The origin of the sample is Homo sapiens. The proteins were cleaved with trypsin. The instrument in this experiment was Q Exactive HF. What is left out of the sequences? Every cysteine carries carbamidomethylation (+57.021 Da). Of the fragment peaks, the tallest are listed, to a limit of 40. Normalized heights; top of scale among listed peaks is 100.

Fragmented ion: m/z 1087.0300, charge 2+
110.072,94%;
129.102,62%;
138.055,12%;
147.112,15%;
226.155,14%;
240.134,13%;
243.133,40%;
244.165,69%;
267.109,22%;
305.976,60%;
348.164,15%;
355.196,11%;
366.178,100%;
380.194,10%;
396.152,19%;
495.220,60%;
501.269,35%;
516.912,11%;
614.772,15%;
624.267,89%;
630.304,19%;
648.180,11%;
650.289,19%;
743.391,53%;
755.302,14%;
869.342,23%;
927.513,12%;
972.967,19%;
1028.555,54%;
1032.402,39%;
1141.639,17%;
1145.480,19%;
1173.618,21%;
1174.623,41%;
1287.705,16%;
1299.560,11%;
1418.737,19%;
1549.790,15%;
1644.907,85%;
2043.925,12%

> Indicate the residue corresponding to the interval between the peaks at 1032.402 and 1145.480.
Measured gap 113.078 versus residue mass 113.084: a match to leucine or isoleucine (L/I).

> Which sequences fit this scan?
DLHEEMNYITAIIEEQPK
Confidence in the match: 0.99

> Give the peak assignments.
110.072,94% [imm(H)];
129.102,62% [y1-H2O];
138.055,12% [?];
147.112,15% [y1];
226.155,14% [y2-H2O];
240.134,13% [?];
243.133,40% [internal-IE];
244.165,69% [y2];
267.109,22% [internal-HE];
305.976,60% [?];
348.164,15% [b3-H2O];
355.196,11% [y3-NH3];
366.178,100% [b3];
380.194,10% [internal-LHE];
396.152,19% [internal-HEE];
495.220,60% [b4];
501.269,35% [y4];
516.912,11% [?];
614.772,15% [b10-H2O++];
624.267,89% [b5];
630.304,19% [y5];
648.180,11% [?];
650.289,19% [b11-H2O++];
743.391,53% [y6];
755.302,14% [b6];
869.342,23% [b7];
927.513,12% [y8];
972.967,19% [y16++];
1028.555,54% [y9];
1032.402,39% [b8];
1141.639,17% [y10];
1145.480,19% [b9];
1173.618,21% [?];
1174.623,41% [?];
1287.705,16% [?];
1299.560,11% [b11-H2O];
1418.737,19% [y12];
1549.790,15% [y13];
1644.907,85% [?];
2043.925,12% [?]

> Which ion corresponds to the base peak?
m/z 366.178 is identified as b3, representing the first 3 residues (DLH), charge 1+.

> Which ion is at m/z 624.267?
Peak at m/z 624.267, assigned b5: the first 5 residues (DLHEE), charge 1+.

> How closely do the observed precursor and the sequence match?
Computed m/z 1087.0277, giving +2.1 ppm error.